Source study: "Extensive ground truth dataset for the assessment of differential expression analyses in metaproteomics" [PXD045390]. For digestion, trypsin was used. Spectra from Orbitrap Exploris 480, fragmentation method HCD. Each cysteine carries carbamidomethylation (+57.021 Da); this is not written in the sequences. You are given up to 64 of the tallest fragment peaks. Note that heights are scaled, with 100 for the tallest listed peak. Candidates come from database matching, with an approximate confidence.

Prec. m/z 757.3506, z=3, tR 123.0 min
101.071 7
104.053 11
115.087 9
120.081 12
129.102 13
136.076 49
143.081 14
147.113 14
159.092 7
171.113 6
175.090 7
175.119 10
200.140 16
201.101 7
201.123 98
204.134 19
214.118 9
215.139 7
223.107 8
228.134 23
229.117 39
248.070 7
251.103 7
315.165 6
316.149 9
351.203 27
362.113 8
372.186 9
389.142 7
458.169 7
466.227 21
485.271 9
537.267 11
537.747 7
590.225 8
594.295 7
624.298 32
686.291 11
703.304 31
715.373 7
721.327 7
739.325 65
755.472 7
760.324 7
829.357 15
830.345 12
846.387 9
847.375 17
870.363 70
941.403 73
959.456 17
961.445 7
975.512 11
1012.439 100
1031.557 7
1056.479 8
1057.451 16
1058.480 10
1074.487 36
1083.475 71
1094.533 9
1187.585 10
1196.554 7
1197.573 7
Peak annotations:
ion	m/z
y1 +K	147.113
y2 +G	204.134
y3 +F	351.203
y4 +D	466.227
y5 +A	537.267
y6 +S	624.298
y7 +D	739.325
y8 +M	870.363
y9 +A	941.403
y10 +A	1012.439
y11 +A	1083.475
y12 +I	1196.554
b2 +DI	229.117
b3 +S	316.149
b5 +CN	590.225
b6 +L	703.304
b7 +G	760.324
b8 +S	847.375
b10 +LN	1074.487
b11 +I	1187.585
y1-H2O	129.102
b4-H2O	458.169
b6-NH3	686.291
b8-H2O	829.357
b8-NH3	830.345
b10-H2O	1056.479
b10-NH3	1057.451
a2	201.123
internal AA-CO	115.087
internal AA	143.081
internal LG	171.113
internal NL-CO	200.140
internal AAA	214.118
internal NL	228.134
internal SC	248.070
internal SLN	315.165
internal SCN	362.113
internal NLGS	372.186
Imm-M	104.053
Imm-F	120.081
Peptide call: DISCNLGSLNIAAAMDSADFGK
ID confidence: almost certain, 99%
Other possibilities: n/a
Mods: only the fixed ones | Formula: C94H152N26O35S2 | Theoretical neutral mass: 2269.0355 Da | Precursor error: -2.4 ppm | Share of listed intensity explained: 81% | Observed mass: 2269.030 Da | Stretches of unproven order: D1-I2, C4-N5, L9-N10